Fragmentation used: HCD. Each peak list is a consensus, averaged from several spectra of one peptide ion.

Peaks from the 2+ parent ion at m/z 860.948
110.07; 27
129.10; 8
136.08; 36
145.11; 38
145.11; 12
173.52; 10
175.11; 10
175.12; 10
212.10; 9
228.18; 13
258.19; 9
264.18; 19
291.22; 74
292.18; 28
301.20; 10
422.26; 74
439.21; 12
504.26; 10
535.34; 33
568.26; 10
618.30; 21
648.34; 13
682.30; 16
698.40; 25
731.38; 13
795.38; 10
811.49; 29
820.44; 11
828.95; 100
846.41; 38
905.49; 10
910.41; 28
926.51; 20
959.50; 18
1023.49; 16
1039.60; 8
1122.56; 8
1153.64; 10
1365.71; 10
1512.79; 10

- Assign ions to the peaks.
  Y immonium 136.08
whole tag 145.11
a1+ 264.18
y1+ 291.22
b1+ 292.18
y2+ 422.26
b2+ 439.21
b3-CH4SO+ 504.26
y3+ 535.34
b3+ 568.26
b4-CH4SO+ 618.30
b4+ 682.30
y4+ 698.40
b5-CH4SO+ 731.38
b5+ 795.38
y5+ 811.49
precursor-CH4SO++ 828.95
b6-CH4SO+ 846.41
b6+ 910.41
y6+ 926.51
b7-CH4SO+ 959.50
b7+ 1023.49
y7+ 1039.60
b8-CH4SO+ 1122.56
y8+ 1153.64
y10-CH4SO+ 1365.71

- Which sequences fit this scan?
  [iTRAQ4plex]-FM[Oxidation]ENLDLYIMK[iTRAQ4plex] (very high, 99%)

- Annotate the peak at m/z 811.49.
  The peak at m/z 811.49 is the ion y5+, which here means the last 5 residues (LYIMK), charge 1+.